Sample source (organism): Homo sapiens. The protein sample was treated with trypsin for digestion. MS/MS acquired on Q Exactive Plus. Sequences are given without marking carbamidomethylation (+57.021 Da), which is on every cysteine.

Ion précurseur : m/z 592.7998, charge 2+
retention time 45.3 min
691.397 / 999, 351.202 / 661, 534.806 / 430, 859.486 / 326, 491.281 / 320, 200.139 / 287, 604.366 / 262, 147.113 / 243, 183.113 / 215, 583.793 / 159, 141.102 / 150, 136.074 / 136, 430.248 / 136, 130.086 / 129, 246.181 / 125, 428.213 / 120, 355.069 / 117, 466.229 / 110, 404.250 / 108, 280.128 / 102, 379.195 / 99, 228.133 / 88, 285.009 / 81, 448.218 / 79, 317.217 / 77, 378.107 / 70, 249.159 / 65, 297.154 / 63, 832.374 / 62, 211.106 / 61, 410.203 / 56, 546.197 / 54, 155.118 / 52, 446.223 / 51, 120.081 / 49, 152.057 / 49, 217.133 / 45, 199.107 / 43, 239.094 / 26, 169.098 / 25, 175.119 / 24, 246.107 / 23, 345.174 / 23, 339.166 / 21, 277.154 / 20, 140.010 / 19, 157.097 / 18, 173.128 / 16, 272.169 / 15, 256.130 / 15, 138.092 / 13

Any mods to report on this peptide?
Yes - phosphorylation on S3.

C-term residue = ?
Lysine, symbol K.

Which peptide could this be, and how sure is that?
QVS(+79.97)VSISSAVK
Estimated probability: 0.99

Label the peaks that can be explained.
| m/z | ion |
|---|---|
| 130.086 | y1-NH3 |
| 147.113 | y1 |
| 200.139 | a2 |
| 211.106 | b2-NH3 |
| 228.133 | b2 |
| 246.107 | int(SSA) |
| 246.181 | y2 |
| 297.154 | b3-H3PO4 |
| 317.217 | y3 |
| 345.174 | int(SSAV) |
| 378.107 | b3-NH3 |
| 404.250 | y4 |
| 430.248 | y9-H3PO4^2 |
| 491.281 | y5 |
| 583.793 | precursor-H2O^2 |
| 604.366 | y6 |
| 691.397 | y7 |
| 859.486 | y9-H3PO4 |

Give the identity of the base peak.
It is y7 at m/z 691.397: the last 7 residues (SISSAVK), charge 1+.

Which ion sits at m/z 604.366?
The signal at m/z 604.366 corresponds to y6, namely the last 6 residues (ISSAVK), charge 1+.

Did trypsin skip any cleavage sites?
No, none.